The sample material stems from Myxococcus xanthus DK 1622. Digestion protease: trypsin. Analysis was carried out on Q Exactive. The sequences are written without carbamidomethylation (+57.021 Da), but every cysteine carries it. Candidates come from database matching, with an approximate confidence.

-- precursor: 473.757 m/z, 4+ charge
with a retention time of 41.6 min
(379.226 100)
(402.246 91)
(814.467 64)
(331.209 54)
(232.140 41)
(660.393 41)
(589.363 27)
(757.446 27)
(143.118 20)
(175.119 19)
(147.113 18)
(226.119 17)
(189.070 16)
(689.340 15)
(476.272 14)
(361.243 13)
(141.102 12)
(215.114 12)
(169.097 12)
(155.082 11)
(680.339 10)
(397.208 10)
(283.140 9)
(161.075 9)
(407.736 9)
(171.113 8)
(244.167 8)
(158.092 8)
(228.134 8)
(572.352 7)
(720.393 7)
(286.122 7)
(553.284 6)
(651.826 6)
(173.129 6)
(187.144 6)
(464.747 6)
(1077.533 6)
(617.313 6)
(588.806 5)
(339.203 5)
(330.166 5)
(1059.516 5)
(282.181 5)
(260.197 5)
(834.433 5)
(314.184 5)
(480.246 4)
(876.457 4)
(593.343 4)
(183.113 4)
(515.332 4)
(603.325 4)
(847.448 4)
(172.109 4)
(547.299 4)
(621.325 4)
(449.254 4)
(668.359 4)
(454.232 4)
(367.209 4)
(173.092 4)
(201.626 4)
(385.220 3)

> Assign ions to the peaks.
y1-NH3	158.092
y1	175.119
y4²⁺	201.626
y2-NH3	215.114
internal AVG	228.134
y2	232.140
b3-H2O	283.140
y3-NH3	314.184
internal TLN[Deamidated]	330.166
y3	331.209
internal PQL	339.203
y4-NH3	385.220
y4	402.246
y5	515.332
internal PQLAH	547.299
y6	572.352
b11²⁺	588.806
b12²⁺	617.313
b13-H2O²⁺	651.826
b14-H2O²⁺	680.339
b14²⁺	689.340
b8	847.448

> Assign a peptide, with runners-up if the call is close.
GDKPQLAHTLN[Deamidated]GSGLAVGR - 90%

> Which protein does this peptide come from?
Serine--tRNA ligase (serS, Q1DAZ4), residues 373 to 391.

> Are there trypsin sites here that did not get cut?
None.

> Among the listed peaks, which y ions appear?
y1, y2, y3, y4, y5 and y6.

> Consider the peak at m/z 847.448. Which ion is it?
Peak at m/z 847.448, assigned b8: the first 8 residues (GDKPQLAH), charge 1+.